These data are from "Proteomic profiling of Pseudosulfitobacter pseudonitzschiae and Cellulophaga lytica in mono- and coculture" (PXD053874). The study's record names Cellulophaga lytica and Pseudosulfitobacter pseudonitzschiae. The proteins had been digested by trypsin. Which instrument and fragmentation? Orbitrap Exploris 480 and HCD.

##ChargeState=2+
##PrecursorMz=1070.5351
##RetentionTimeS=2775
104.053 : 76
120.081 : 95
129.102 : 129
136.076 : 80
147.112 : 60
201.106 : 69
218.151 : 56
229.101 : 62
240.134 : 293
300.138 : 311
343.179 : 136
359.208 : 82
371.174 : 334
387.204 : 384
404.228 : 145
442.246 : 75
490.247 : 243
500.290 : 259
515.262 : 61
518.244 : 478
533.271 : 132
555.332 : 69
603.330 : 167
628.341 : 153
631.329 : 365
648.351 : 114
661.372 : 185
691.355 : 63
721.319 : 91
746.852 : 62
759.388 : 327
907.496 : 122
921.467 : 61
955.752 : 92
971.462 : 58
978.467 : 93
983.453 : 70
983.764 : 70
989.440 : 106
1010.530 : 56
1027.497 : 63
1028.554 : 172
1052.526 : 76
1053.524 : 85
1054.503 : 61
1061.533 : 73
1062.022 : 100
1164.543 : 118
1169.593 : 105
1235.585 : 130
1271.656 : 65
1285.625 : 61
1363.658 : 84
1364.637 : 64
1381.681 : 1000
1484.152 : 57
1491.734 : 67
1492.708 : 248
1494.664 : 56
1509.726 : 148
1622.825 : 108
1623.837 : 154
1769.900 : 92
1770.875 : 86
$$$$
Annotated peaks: 104.053 is imm. M; 120.081 is imm. F; 129.102 is y1-H2O; 147.112 is y1; 201.106 is a2; 218.151 is y2; 229.101 is b2; 240.134 is int(PAA); 300.138 is b3; 343.179 is a4; 371.174 is b4; 387.204 is y3-NH3; 404.228 is y3; 490.247 is a5; 500.290 is int(PAAFI); 515.262 is y4-H2O; 518.244 is b5; 533.271 is y4; 603.330 is a6; 631.329 is b6; 661.372 is y5; 691.355 is y11++; 721.319 is int(PDFDFV); 746.852 is y12-NH3++; 759.388 is b7; 907.496 is y7; 971.462 is b9; 1061.533 is precursor-H2O++; 1062.022 is precursor-NH3++; 1169.593 is y9; 1363.658 is y11-H2O; 1364.637 is y11-NH3; 1381.681 is y11; 1491.734 is y12-H2O; 1492.708 is y12-NH3; 1509.726 is y12; 1622.825 is y13; 1623.837 is y13 isotope; 1769.900 is y14
Putative peptide: MPAAFIQPDFDFVKEWAK (high)
Modifications: none | Bonds covered: 13 of 17 | Source protein: Long-chain-fatty-acid--CoA ligase (Celly_2547, F0RIM0) | Position in protein: 491-508 | Neutral mass: 2139.056 Da